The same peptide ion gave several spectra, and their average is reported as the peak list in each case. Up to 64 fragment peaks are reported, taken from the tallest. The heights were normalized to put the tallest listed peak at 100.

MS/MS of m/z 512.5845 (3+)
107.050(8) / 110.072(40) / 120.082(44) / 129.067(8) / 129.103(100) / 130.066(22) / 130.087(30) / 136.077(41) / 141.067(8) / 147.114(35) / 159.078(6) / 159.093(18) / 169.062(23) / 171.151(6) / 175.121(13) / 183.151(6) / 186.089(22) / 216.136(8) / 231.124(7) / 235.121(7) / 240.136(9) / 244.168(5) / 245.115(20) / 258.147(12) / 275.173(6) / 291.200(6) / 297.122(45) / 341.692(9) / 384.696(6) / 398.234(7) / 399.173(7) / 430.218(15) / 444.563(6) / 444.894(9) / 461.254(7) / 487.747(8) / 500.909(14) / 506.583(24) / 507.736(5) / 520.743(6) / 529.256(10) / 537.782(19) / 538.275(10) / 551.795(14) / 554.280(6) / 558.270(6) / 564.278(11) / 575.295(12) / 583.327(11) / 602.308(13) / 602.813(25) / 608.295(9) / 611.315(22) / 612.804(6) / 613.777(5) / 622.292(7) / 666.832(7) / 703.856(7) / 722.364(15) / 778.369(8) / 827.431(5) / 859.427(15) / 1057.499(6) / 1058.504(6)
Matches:
1. EGQFSKHFNWQK [99%]
Mods: none
Calculated mass: 1534.7317 Da
Backbone bonds with an ion: 9 of 11
Protein: Xaa-Pro dipeptidase (pepQ, P21165)
Protein positions: 399-410
Protein's organism: Escherichia coli
Stretches of unproven order: G2-Q3, S5-K6
Annotation: 110.072 imm. H | 120.082 imm. F | 129.103 y1-H2O | 130.087 y1-NH3 | 147.114 y1 | 159.078 a2 | 159.093 imm. W | 169.062 b2-H2O | 186.089 GQ internal | 216.136 SK internal | 258.147 y2-NH3 | 275.173 y2 | 297.122 b3-H2O | 399.173 HFN internal | 430.218 y6 2+ | 461.254 y3 | 506.583 p-H2O 3+ | 529.256 b9-H2O 2+ | 537.782 y8 2+ | 538.275 y8 2+ isotope | 558.270 y4-NH3 | 575.295 y4 | 602.308 y9-H2O 2+ | 611.315 y9 2+ | 622.292 b10-H2O 2+ | 666.832 y10-NH3 2+ | 703.856 y11 2+ | 722.364 y5 | 859.427 y6 | 1057.499 b9-H2O | 1058.504 b9-H2O isotope

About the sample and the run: The sample was prepared from Escherichia coli. Method used for fragmentation: HCD.